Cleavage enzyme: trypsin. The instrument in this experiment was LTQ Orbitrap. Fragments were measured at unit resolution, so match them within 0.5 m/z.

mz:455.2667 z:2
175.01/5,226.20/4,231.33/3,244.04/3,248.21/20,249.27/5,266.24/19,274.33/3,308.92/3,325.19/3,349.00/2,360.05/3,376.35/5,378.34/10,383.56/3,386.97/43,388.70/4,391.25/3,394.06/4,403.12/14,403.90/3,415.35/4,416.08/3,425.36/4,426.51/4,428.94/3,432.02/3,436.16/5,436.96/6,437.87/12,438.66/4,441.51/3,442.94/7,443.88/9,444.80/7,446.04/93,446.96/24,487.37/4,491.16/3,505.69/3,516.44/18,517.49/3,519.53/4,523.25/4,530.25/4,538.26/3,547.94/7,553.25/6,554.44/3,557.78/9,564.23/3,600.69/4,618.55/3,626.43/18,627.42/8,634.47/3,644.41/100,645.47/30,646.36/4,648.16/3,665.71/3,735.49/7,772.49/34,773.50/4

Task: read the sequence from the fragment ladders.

The precursor, m/z 455.2667 with charge state 2+, has neutral mass 908.519 Da.

The y series goes from the C-terminus, and its starting value is water plus a proton (19.018):
y2 274.33: +255.31 = a gap that fits R + V (order open)
y4 516.44: +242.11 = a gap that fits E + L/I, or K/Q + N (order open)
y5 644.41: +127.97 = K/Q
y6 772.49: +128.08 = K/Q
Between the last y ion and the whole peptide (MH+): 137.04 = H

b series, N-terminal end first, starting from the mass of a proton (1.007):
b2 266.24: +265.23 = a gap that fits H + K/Q (order open)
b4 523.25: +257.01 = a gap that fits A + W, or C(+57.02) + P, or E + K/Q, or R + T (order open)
b6 735.49: +212.24 = a gap that fits D + P, or L/I + V (order open)
Between the last b ion and the whole peptide (MH+ - H2O): 156.03 = R

Given the precursor mass, the b ion at 523.25 and the y ion at 516.44 break bonds that are 129.16 apart: E
Given the precursor mass, the b ion at 523.25 and the y ion at 274.33 break bonds that are 112.95 apart: L/I
Given the precursor mass, the b ion at 735.49 and the y ion at 274.33 break bonds that are 99.29 apart: V

HKQEIVR matches; calculated mass 908.519 Da. Note that the steps do not separate L from I or K from Q.

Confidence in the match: 99%
Ion assignments: 248.21: b2-H2O | 266.24: b2 | 274.33: y2 | 386.97: y6++ | 446.04: p-H2O++ | 516.44: y4 | 517.49: y4 iso1 | 523.25: b4 | 626.43: y5-H2O | 644.41: y5 | 645.47: y5 iso1 | 735.49: b6 | 772.49: y6 | 773.50: y6 iso1